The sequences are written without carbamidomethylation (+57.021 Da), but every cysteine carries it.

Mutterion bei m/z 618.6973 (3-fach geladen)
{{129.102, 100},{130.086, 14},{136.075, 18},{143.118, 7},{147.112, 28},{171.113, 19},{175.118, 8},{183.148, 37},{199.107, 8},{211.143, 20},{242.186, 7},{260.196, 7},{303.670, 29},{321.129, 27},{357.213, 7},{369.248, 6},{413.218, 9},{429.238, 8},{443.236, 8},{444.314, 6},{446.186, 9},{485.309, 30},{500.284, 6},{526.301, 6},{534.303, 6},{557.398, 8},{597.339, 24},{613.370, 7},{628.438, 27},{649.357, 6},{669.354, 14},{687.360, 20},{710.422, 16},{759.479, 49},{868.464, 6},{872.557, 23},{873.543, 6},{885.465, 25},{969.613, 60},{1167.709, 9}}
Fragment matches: 147.112 y1; 260.196 y2; 444.314 y4; 557.398 y5; 628.438 y6; 759.479 y7; 872.557 y8; 969.613 y9; 485.309 y9^2+; 1167.709 y11; 242.186 b2; 357.213 b3; 687.360 b6; 885.465 b8; 443.236 b8^2+; 129.102 y1-H2O; 130.086 y1-NH3; 669.354 b6-H2O; 171.113 PT-CO internal; 183.148 PL-CO internal; 199.107 PT internal; 211.143 PL internal; 369.248 ALAL internal; 413.218 PLMA internal; 446.186 DSKD internal; 526.301 PLMAL internal; 597.339 PLMALA internal
Peptide: KLDSKDPTPLMALALIK
Match confidence: very high
Elemental formula: C84H148N20O24S
Monoisotopic mass: 1853.0696 Da
Precursor mass error: +0.2 ppm
Cleavages seen: 11 of 16
Order taken from the database: K1-L2, S4-D6, P7-T8, A14-L15

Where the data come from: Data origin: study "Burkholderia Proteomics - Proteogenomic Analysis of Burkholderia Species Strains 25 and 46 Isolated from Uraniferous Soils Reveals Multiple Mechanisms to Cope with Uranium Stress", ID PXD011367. Material from Burkholderia sp. H5.7(2011) was analysed. Sample details: strain: SRS-46; genome: SAMN08567954; material: cells; treatment: uranyl nitrate; dose: 1000 µM uranium; time: 1 day; medium: 4 M medium with 0.04% yeast extract. Enzyme used for proteolysis: trypsin. Run on Q Exactive.